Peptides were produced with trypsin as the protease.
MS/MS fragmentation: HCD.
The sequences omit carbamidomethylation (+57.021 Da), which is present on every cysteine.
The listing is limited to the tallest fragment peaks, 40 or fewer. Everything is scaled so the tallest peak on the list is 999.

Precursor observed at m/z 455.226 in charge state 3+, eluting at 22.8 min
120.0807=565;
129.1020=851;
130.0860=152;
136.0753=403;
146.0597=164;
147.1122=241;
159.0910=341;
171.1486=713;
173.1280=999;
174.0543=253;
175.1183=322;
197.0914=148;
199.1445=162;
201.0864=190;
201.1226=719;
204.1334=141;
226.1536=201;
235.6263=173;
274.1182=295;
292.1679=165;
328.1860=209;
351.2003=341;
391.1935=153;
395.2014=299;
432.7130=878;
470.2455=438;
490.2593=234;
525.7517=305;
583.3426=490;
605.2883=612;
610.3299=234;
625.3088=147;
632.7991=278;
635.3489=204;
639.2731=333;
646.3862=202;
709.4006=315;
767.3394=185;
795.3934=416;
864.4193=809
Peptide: VVDWPKEDYGR (99%)
Elemental formula: C62H90N16O19
Calculated mass: 1362.6568 Da
Intensity explained: 34%
Cleavages seen: 7 of 10
Observed mass: 1362.656 Da
Order not shown by the fragments: P5-K6, E7-D8, Y9-G10
Ions assigned: 432.7130 y7++ | 864.4193 y7+ | 171.1486 a2+ | 136.0753 immonium Y | 159.0910 immonium W | 639.2731 y5+ | 175.1183 y1+ | 525.7517 y8++ | 395.2014 y3+ | 632.7991 y10++ | 199.1445 b2+